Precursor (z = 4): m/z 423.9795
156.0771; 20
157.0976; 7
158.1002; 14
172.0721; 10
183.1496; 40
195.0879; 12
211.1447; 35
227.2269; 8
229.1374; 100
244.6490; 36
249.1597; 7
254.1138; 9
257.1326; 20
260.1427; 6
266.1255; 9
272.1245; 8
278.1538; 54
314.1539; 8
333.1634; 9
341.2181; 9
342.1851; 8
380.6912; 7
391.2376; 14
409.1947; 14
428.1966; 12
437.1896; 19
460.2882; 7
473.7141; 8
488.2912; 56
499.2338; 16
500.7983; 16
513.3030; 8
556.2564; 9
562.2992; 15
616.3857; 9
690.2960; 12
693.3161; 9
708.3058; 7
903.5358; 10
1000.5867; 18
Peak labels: 278.1538 [y2], 391.2376 [y3], 488.2912 [y4], 244.6490 [y4^2], 616.3857 [y5], 903.5358 [y8], 1000.5867 [y9], 500.7983 [y9^2], 257.1326 [b2], 314.1539 [b3], 428.1966 [b4], 499.2338 [b5], 556.2564 [b6], 693.3161 [b7], 260.1427 [y2-H2O], 473.7141 [b10-H2O^2], 229.1374 [a2], 172.0721 [internal GN], 183.1496 [internal PI-CO], 195.0879 [internal GH], 211.1447 [internal PI], 254.1138 [internal PSS-H2O], 266.1255 [internal AGH], 272.1245 [internal PSS], 342.1851 [internal PIM], 513.3030 [internal PSSLK]
Putative peptide: (+26.02)-VMGNAGHPSSLKPIMK (fairly confident)
Mods: an acetaldehyde adduct on the N-terminus | Theoretical neutral mass: 1691.8851 Da | Backbone bonds with an ion: 11 of 15 | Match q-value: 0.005 | Precursor neutral mass: 1691.889 Da | Residues the ladder does not order: V1-M2, S9-L11, M15-K16

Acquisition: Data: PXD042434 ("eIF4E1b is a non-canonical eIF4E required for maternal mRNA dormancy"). Species sampled: Danio rerio. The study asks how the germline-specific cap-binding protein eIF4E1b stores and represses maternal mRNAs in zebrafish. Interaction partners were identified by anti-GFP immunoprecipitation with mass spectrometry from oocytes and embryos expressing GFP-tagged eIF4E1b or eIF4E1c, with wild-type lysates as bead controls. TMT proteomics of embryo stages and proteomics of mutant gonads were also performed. Anti-GFP agarose immunoprecipitation from oocyte or embryo lysates, on-bead tryptic digestion; nanoLC (PepMap C18, 120 min gradient) on Orbitrap Exploris 480 or Orbitrap Eclipse with FAIMS, data-dependent acquisition. Protease used: trypsin. Fragmentation used: HCD.